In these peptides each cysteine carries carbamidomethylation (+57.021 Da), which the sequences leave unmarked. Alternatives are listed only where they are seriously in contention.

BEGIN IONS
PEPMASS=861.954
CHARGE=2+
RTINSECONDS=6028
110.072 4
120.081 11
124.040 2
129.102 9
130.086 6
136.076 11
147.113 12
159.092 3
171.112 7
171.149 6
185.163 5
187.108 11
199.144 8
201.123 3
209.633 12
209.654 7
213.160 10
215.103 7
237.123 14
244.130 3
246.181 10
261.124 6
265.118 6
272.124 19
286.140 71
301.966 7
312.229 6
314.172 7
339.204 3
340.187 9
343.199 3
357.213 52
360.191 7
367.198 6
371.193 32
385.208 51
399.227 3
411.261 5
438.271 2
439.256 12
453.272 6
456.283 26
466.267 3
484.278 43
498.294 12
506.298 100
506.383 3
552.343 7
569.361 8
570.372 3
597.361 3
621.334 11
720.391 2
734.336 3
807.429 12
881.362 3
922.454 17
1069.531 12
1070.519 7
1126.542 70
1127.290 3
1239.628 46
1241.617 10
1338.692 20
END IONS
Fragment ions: y1+ +K = 147.11, y2+ +V = 246.18, y4+ +PY = 506.30, y6+ +VD = 720.39, y7+ +S = 807.43, y8+ +D = 922.45, y9+ +F = 1069.53, y10+ +G = 1126.54, y11+ +L = 1239.63, y12+ +V = 1338.69, b2+ +LG = 171.11, b3+ +D = 286.14, b4+ +V = 385.21, b5+ +V = 484.28, b6+ +L = 597.36, y1-H2O+ = 129.10, y1-NH3+ = 130.09, b4-H2O+ = 367.20, b5-H2O+ = 466.27, a4+ = 357.21, a5+ = 456.28, VV-CO internal = 171.15, VL-CO internal = 185.16, SV internal = 187.11, VV internal = 199.14, VL internal = 213.16, DV internal = 215.10, PY internal = 261.12, GDV internal = 272.12, VVL internal = 312.23, DVV internal = 314.17, PYV internal = 360.19, GDVV internal = 371.19, Imm-F = 120.08, Imm-Y = 136.08
Sequence: LGDVVLGFDSVDPYVK, confident, 99%
Modifications: none
Measured neutral mass: 1721.893 Da

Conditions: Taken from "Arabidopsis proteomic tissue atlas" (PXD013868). Sample origin: Arabidopsis thaliana. Experimental condition: strain: Columbia-0; genotype: wild type. Proteolysis was carried out with trypsin. Run on Q Exactive HF, fragmented with HCD.